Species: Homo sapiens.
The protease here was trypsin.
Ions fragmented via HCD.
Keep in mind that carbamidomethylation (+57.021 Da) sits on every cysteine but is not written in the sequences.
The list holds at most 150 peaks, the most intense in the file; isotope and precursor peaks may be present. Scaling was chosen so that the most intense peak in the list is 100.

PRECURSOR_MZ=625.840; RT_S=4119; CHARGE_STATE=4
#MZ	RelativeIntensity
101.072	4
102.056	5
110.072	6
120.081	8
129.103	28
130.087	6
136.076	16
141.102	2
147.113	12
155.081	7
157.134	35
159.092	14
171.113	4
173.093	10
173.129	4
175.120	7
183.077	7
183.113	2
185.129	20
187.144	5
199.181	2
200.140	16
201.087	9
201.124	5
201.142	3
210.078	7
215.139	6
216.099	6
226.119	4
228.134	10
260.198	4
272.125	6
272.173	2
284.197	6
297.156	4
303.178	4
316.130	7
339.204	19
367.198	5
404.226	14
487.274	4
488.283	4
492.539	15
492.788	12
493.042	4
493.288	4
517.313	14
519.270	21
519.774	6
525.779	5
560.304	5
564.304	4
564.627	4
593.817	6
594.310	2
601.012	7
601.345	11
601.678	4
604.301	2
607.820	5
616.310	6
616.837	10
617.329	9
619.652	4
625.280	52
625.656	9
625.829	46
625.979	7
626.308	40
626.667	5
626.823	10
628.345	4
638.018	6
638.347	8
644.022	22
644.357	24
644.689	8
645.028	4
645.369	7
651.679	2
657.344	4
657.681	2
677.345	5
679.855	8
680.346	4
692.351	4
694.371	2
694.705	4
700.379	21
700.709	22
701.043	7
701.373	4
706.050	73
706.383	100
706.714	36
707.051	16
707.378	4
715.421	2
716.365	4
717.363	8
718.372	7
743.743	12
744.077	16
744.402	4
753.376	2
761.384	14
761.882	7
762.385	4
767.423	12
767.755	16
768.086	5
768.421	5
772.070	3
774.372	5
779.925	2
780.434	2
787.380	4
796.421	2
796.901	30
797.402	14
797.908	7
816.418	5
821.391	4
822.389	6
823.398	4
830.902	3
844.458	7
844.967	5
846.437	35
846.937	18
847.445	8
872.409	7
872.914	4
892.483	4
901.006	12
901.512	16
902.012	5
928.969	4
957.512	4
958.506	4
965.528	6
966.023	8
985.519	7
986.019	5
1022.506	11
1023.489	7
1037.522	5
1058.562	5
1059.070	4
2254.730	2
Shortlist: {"EAAIWELEERHLQEKHQLLK": "99%"}
Mods: none
Matched intensity: 38%
Bond coverage: 10 of 19
Measured neutral mass: 2499.331 Da
Order not fixed by the main ion series: E1-A2, R10-Q17
Peak assignments: 101.072 is imm Q | 102.056 is a1 | 110.072 is imm H | 129.103 is y1-H2O | 130.087 is y1-NH3 | 147.113 is y1 | 159.092 is imm W | 173.093 is a2 | 183.077 is b2-H2O | 187.144 is y3++ | 201.087 is b2 | 260.198 is y2 | 272.125 is b3 | 367.198 is b4-H2O | 601.012 is y14+++ | 601.345 is y14+++ isotope | 601.678 is y14+++ 2nd isotope | 644.022 is y15+++ | 644.357 is y15+++ isotope | 644.689 is y15+++ 2nd isotope | 645.028 is y15+++ 3rd isotope | 706.050 is y16+++ | 706.383 is y16+++ isotope | 706.714 is y16+++ 2nd isotope | 707.051 is y16+++ 3rd isotope | 715.421 is y11++ | 743.743 is y17+++ | 744.077 is y17+++ isotope | 767.423 is y18+++ | 767.755 is y18+++ isotope | 768.086 is y18+++ 2nd isotope | 768.421 is y18+++ 3rd isotope | 844.458 is y13++ | 844.967 is y13++ isotope | 901.006 is y14++ | 901.512 is y14++ isotope | 902.012 is y14++ 2nd isotope | 965.528 is y15++ | 966.023 is y15++ isotope | 1058.562 is y16++ | 1059.070 is y16++ isotope